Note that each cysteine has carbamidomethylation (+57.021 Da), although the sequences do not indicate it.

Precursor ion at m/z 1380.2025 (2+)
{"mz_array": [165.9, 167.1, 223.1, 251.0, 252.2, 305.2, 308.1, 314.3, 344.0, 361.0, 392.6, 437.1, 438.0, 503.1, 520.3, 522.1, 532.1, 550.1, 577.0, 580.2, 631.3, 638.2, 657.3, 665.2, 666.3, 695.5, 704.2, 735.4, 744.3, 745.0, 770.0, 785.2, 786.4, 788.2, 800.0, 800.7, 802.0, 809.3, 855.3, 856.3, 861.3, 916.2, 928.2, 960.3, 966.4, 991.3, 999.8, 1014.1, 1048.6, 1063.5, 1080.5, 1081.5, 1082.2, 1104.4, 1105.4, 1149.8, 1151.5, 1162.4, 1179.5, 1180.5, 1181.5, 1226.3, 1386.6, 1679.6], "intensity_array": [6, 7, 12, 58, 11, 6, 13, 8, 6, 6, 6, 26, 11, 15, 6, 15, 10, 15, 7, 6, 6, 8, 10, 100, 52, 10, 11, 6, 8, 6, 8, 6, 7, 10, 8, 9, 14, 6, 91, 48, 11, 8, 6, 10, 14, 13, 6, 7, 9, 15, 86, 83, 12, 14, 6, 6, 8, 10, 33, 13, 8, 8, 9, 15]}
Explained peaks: 305.2 is y3 +SAK, 520.3 is y5 +QS, 657.3 is y6 +H, 855.3 is y8 +PT, 1080.5 is y10 +PQ, 1179.5 is y11 +V, 251.0 is b2 +LH, 308.1 is b3 +G, 437.1 is b4 +E, 550.1 is b5 +I, 665.2 is b6 +D, 861.3 is b8 +PV, 1104.4 is b10 +EN, 1679.6 is b15, 503.1 is y5-NH3, 966.4 is y9-NH3, 1063.5 is y10-NH3, 532.1 is b5-H2O, 744.3 is b7-H2O, 223.1 is a2, 522.1 is a5, 1162.4 is y11-NH3 or y21^2, 666.3 is b6 isotope, 856.3 is y8 isotope, 1180.5 is y11 isotope
Peptide: LHGEIDPVENYTIVVPQPTHQSSAK, probability 0.99
Mods: none | Elemental formula: C122H191N33O40 | Monoisotopic mass: 2758.3926 Da | Precursor mass error: -0.8 ppm | Matched intensity: 64% | Bond coverage: 13 of 24 | Protein: Integrator complex subunit 6 (IntS6, Q9W485) | Protein positions: 538-562 | Species: Drosophila melanogaster | Residues whose order the peaks leave open: L1-H2, P7-V8, E9-N10, Y11-V14, P16-Q17, P18-T19, Q21-S22, S23-K25

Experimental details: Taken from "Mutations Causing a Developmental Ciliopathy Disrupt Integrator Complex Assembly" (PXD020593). The study's record names Drosophila melanogaster and Homo sapiens. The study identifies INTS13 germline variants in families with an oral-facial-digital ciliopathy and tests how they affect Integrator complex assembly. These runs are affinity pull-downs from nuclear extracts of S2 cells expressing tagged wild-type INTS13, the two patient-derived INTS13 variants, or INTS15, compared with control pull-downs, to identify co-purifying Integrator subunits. Proteins were proteolysed with trypsin. Data acquired on Orbitrap Fusion. Fragment tolerance: 0.5 m/z.